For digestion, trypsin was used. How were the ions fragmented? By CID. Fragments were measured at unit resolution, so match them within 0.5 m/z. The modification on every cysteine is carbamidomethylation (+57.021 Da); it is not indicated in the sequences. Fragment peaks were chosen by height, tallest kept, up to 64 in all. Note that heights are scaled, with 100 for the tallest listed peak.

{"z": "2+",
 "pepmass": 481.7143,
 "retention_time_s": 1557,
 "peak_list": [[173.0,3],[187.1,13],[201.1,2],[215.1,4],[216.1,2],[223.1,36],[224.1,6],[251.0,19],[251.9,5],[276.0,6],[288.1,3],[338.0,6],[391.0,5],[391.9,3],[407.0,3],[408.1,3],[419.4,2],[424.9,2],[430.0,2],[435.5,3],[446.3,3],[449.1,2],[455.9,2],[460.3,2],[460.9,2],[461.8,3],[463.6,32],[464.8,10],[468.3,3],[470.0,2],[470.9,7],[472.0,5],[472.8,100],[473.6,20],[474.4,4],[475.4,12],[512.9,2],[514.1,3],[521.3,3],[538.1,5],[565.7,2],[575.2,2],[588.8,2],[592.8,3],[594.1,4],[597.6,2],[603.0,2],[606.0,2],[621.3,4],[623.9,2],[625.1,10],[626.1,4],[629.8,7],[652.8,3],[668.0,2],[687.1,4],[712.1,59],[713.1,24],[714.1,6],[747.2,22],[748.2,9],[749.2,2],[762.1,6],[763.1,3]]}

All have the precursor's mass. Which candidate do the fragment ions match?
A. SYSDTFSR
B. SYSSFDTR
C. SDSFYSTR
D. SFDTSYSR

B, that is, SYSSFDTR.

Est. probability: 90%
Fragment assignments: [(223.1, "a(2)"), (251.0, "b(2)"), (276.0, "y(2)"), (338.0, "b(3)"), (391.0, "y(3)"), (407.0, "b(4)-H2O"), (472.8, "precursor-H2O^2"), (538.1, "y(4)"), (625.1, "y(5)"), (626.1, "y(5) isotope"), (687.1, "b(6)"), (712.1, "y(6)"), (713.1, "y(6) isotope")]